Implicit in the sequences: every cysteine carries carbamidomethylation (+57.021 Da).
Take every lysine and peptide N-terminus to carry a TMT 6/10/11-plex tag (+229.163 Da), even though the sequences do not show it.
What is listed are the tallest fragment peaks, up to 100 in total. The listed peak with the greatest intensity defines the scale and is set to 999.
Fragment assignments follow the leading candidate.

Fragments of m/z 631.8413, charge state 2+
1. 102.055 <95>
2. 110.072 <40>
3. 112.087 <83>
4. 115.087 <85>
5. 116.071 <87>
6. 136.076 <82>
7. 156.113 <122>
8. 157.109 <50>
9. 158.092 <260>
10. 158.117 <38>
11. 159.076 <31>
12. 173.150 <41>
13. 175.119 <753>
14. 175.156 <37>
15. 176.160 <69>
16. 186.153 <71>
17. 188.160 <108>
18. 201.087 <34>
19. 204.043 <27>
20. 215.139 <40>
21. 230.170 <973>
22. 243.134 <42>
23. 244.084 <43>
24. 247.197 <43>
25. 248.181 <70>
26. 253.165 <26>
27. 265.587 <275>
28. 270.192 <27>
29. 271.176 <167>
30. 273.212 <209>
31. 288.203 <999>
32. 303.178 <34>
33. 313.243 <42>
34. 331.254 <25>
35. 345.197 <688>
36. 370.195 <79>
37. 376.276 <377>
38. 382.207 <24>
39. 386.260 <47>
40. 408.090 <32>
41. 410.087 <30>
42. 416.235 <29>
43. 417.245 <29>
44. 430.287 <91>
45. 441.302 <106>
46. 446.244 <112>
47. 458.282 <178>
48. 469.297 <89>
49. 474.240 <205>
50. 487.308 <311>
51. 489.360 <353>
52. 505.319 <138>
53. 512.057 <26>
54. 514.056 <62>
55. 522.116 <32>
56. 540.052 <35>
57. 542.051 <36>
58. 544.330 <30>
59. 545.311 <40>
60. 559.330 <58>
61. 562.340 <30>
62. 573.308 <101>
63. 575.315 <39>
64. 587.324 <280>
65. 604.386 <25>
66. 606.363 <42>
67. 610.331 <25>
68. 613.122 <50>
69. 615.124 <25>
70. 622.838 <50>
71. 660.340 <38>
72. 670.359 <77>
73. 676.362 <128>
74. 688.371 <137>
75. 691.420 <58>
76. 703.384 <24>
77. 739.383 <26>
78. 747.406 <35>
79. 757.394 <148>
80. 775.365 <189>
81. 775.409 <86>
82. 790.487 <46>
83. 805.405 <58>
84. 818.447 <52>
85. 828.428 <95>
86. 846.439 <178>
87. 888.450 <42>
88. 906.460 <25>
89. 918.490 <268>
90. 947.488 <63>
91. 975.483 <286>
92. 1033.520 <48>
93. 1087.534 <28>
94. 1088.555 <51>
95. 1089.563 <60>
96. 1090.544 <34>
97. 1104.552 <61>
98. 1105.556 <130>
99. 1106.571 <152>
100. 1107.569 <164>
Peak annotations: 102.055 (immonium E) | 112.087 (immonium R-NH3) | 157.109 (y1-H2O) | 158.092 (y1-NH3) | 159.076 (int SA) | 175.119 (y1) | 201.087 (int AE) | 215.139 (int LE-CO) | 230.170 (whole tag) | 243.134 (int LE) | 270.192 (y2-H2O) | 271.176 (y2-NH3) | 288.203 (y2) | 345.197 (b1) | 417.245 (y3) | 430.287 (a2) | 458.282 (b2) | 559.330 (a3) | 575.315 (y5) | 587.324 (b3) | 622.838 (prec-H2O++) | 670.359 (b4-H2O) | 676.362 (y6) | 688.371 (b4) | 747.406 (a5) | 757.394 (b5-H2O) | 775.409 (b5) | 805.405 (y7) | 818.447 (a6) | 828.428 (b6-H2O) | 846.439 (b6) | 918.490 (y8) | 947.488 (a7) | 975.483 (b7)
Best match: DLETSAELR
Assignment confidence: almost certain
Runners-up: -
Elemental formula: C50[13C]4H92N13[15N]O20; Precursor error: -2.9 ppm; Explained intensity: 56%; Backbone bonds with an ion: 8 of 8; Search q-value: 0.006; Protein: Titin (Ttn, A2ASS6); Species: Mus musculus; Specificity: one end was not made by the enzyme; Order taken from the database: none

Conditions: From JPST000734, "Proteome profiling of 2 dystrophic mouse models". Sample organism: Mus musculus. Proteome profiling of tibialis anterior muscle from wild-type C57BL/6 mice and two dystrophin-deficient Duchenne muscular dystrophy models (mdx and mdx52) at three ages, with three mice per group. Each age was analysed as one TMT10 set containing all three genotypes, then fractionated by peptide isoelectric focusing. Conditions of this sample: strain: C57BL/6 background; material: tibialis anterior muscle; health: mixed: healthy and Duchenne muscular dystrophy models; time: 16 weeks of age; multiplexed genotypes: wild type, mdx, mdx52 (3 mice each); fraction: IEF fraction 19. Protease: trypsin. Fragmentation by HCD; spectra measured on Q Exactive.